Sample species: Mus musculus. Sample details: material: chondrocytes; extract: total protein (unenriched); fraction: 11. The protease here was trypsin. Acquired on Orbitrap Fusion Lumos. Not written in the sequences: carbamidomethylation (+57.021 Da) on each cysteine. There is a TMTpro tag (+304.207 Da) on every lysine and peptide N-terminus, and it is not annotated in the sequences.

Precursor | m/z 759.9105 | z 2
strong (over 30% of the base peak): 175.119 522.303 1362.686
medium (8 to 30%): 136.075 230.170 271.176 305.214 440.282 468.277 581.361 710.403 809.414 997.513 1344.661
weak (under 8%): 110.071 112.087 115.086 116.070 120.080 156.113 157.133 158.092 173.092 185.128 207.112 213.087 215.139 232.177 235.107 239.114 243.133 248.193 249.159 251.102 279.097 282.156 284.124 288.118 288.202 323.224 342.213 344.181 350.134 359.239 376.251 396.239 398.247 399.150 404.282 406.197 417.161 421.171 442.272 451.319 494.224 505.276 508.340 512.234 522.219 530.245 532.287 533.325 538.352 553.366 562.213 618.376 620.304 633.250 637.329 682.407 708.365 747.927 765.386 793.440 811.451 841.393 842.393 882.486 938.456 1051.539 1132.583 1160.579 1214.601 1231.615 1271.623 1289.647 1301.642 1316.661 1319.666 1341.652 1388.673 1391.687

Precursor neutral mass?
1517.806 Da [(m/z − 1.00728) × 2].

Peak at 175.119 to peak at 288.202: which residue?
A residue mass of 113.084, that of leucine or isoleucine (L/I), matches the observed gap of 113.083.

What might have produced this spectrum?
* YLETADYAIR (99%)

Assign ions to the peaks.
imm R-NH3 112.087, imm Y 136.075, int AI-CO 157.133, y1-NH3 158.092, int TA 173.092, y1 175.119, int AI 185.128, int YA-CO 207.112, int LE-CO 215.139, int YA 235.107, int LE 243.133, int DY-CO 251.102, y2-NH3 271.176, int DY 279.097, int TAD 288.118, y2 288.202, whole tag 305.214, y3-NH3 342.213, int LET 344.181, int ADY 350.134, y3 359.239, int ETAD 417.161, int ADYA 421.171, a1 440.282, b1 468.277, y4-NH3 505.276, y4 522.303, a2 553.366, b2 581.361, y5-NH3 620.304, y5 637.329, a3 682.407, y6 708.365, b3 710.403, b4-H2O 793.440, y7 809.414, b4 811.451, b5 882.486, y8 938.456, b6 997.513, y9 1051.539, a7 1132.583, b7 1160.579, b8 1231.615